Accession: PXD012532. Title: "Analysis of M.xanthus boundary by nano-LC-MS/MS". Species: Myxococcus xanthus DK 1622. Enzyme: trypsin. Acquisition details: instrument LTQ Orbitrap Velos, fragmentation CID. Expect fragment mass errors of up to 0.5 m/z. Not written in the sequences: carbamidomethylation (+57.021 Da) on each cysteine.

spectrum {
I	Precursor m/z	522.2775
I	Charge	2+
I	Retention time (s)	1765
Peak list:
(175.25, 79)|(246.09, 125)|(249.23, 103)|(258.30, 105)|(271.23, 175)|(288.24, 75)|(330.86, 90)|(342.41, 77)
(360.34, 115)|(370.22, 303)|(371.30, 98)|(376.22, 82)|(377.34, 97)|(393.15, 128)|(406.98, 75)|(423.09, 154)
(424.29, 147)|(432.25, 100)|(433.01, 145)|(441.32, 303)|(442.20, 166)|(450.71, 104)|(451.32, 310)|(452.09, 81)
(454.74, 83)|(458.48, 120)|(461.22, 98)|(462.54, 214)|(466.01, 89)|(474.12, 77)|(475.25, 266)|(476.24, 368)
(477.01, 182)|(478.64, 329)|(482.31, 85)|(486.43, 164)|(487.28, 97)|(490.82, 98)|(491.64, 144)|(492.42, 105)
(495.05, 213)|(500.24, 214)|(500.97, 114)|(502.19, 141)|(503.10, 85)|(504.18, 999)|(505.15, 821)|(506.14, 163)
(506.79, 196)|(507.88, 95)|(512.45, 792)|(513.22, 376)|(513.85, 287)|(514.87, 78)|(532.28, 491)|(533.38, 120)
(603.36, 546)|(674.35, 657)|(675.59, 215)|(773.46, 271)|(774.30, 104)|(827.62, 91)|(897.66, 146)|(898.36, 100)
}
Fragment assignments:
360.34 y4
475.25 y5 +D
532.28 y6 +G
603.36 y7 +A
674.35 y8 +A
773.46 y9 +V
451.32 y10(2+) +Q
271.23 b3 +AAQ
370.22 b4 +V
441.32 b5 +A
512.45 b6 +A
371.30 b4 13C
533.38 y6 13C
774.30 y9 13C
Suggested sequence: AAQVAAGDAAAK
Estimated probability: 99%
Molecular formula: C43H74N14O16
Mass error: -0.3 ppm
Explained intensity: 35%